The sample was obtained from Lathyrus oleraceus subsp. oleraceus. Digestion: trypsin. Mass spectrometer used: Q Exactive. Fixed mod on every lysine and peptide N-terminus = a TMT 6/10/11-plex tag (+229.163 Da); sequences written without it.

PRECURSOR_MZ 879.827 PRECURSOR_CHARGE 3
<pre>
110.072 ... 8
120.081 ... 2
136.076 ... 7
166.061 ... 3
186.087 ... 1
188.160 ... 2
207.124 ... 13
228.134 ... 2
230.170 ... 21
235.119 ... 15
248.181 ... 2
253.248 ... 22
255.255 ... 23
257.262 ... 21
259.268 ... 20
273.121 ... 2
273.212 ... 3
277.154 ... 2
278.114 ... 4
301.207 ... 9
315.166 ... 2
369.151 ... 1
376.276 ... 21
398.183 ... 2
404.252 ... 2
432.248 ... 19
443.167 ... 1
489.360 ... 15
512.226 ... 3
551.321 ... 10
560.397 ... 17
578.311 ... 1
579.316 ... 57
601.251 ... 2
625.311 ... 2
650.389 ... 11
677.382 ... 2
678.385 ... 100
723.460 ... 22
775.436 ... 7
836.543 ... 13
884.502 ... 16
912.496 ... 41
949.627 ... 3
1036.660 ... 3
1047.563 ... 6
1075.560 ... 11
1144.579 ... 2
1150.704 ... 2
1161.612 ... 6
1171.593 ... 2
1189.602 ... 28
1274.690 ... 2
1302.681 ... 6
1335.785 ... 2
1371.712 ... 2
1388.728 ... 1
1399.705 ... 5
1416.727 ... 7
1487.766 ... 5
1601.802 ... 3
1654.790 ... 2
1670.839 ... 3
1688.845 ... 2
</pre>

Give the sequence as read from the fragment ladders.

Precursor record: m/z 879.827 | charge 3+ | neutral mass 2636.459 Da.

y series, C-terminal residue first, counted from water plus a proton (19.018):
y1 376.276: +357.258 = K(+229.16)
y2 489.360: +113.084 = L/I
y3 560.397: +71.037 = A
y4 723.460: +163.063 = Y
y5 836.543: +113.083 = L/I
y6 949.627: +113.084 = L/I
y7 1036.660: +87.033 = S
y8 1150.704: +114.044 = N
y10 1335.785: +185.081 = a gap that could be A + N, or G + Q
Going from the last y ion to the whole peptide (MH+): 1301.68 = a stretch that the mass alone does not identify

b series read N-terminus first; origin at a proton (1.007):
b1 301.207: +300.200 = A with the terminal +229.16
b2 432.248: +131.041 = M
b3 579.316: +147.068 = F
b4 678.385: +99.069 = V
b5 775.436: +97.051 = P
b6 912.496: +137.060 = H
b7 1075.560: +163.064 = Y
b8 1189.602: +114.042 = N
b9 1302.681: +113.079 = L/I
b10 1416.727: +114.046 = N
b11 1487.766: +71.039 = A
b12 1601.802: +114.036 = N
b13 1688.845: +87.043 = S

With a calculated mass of 2636.455 Da, AMFVPHYNLNANSIIYALK is the matched peptide. The steps do not tell L from I, so the letters chosen there are not shown by the ladders.

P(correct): 99%
Peak labels:
y1 376.276
y2 489.360
y3 560.397
y4 723.460
y5 836.543
y6 949.627
y7 1036.660
y8 1150.704
y10 1335.785
b1 301.207
b2 432.248
b3 579.316
b4 678.385
b5 775.436
b6 912.496
b7 1075.560
b8 1189.602
b9 1302.681
b10 1416.727
b11 1487.766
b12 1601.802
b13 1688.845
b8-H2O 1171.593
b10-NH3 1399.705
b13-H2O 1670.839
a1 273.212
a2 404.252
a3 551.321
a4 650.389
a6 884.502
a7 1047.563
a8 1161.612
a9 1274.690
a10 1388.728
internal-NA 186.087
internal-PH-CO 207.124
internal-NL 228.134
internal-PH 235.119
internal-ANS 273.121
internal-IY 277.154
internal-YN 278.114
internal-NSI 315.166
internal-PHY 398.183
internal-PHYN 512.226
internal-PHYNL 625.311
imm. H 110.072
imm. F 120.081
imm. Y 136.076
intact tag 230.170